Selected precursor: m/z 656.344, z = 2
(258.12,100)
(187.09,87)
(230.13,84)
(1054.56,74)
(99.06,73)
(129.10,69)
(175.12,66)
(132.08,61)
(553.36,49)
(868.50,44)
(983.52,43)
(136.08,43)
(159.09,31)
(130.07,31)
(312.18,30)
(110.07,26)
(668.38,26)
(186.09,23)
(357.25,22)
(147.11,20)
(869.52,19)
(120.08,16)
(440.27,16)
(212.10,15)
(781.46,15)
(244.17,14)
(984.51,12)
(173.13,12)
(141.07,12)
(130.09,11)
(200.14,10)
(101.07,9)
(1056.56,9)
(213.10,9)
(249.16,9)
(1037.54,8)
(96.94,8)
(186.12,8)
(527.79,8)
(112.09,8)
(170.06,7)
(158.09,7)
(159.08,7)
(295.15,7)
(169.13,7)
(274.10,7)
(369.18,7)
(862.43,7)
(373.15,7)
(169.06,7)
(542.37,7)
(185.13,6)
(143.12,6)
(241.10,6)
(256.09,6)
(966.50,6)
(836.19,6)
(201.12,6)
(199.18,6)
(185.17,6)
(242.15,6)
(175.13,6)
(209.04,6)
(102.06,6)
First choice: AWADSLDLKHR
Confidence in the match: confident
Calculated monoisotopic mass: 1310.6731 Da
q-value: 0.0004
Protein: Peroxiredoxin (bcp2, A0A0K2GIB3)
Residues: 85-95
Order not shown by the fragments: A1-W2, S5-L6
Peaks accounted for:
110.07	imm. H
112.09	imm. R-NH3
158.09	y1-NH3
159.09	imm. W
173.13	SL-CO internal
175.12	y1
201.12	SL internal
230.13	a2
256.09	ADS-H2O internal
258.12	b2
274.10	ADS internal
295.15	y2-NH3
312.18	y2
373.15	WAD internal
440.27	y3
527.79	y9^2+
553.36	y4
668.38	y5
868.50	y7
966.50	y8-NH3
983.52	y8
1037.54	y9-NH3
1054.56	y9

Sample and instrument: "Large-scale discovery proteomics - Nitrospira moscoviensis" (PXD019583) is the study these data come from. Taxon: Nitrospira moscoviensis. Experimental condition: strain: M-1; genome: NZ_CP011801.1; material: cells; medium: NOB mineral salts medium with nitrite; setting: membrane bioreactor, steady state; extract: membrane protein fraction (DDM solubilised). Cleaved with trypsin. Source instrument: Q Exactive.